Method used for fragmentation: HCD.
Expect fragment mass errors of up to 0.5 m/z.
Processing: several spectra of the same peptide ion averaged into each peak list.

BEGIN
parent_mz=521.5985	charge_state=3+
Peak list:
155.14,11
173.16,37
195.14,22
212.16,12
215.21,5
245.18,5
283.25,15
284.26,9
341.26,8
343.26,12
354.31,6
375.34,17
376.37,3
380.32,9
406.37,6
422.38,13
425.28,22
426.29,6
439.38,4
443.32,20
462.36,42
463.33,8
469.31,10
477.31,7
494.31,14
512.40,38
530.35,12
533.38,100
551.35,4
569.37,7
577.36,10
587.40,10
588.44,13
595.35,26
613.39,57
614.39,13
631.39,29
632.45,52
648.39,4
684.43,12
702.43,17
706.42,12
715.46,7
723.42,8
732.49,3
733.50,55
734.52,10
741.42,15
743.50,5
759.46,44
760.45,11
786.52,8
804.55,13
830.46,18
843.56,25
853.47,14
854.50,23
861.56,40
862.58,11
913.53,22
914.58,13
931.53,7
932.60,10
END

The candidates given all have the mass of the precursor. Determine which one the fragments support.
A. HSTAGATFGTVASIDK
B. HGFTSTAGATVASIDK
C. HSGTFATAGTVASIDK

B

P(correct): 99%
Peak identities: 375.34 = y3 | 462.36 = y4 | 533.38 = y5 | 632.45 = y6 | 733.50 = y7 | 804.55 = y8 | 861.56 = y9 | 932.60 = y10 | 195.14 = b2 | 443.32 = b4 | 530.35 = b5 | 631.39 = b6 | 702.43 = b7 | 759.46 = b8 | 380.32 = b8++ | 830.46 = b9 | 931.53 = b10 | 551.35 = b12++ | 245.18 = y2-NH3 | 715.46 = y7-H2O | 786.52 = y8-H2O | 843.56 = y9-H2O | 425.28 = b4-H2O | 512.40 = b5-H2O | 613.39 = b6-H2O | 684.43 = b7-H2O | 741.42 = b8-H2O | 913.53 = b10-H2O | 376.37 = y3 iso1 | 426.29 = b4-H2O iso1 | 463.33 = y4 iso1 | 614.39 = b6-H2O iso1 | 734.52 = y7 iso1 | 760.45 = b8 iso1 | 862.58 = y9 iso1 | 914.58 = b10-H2O iso1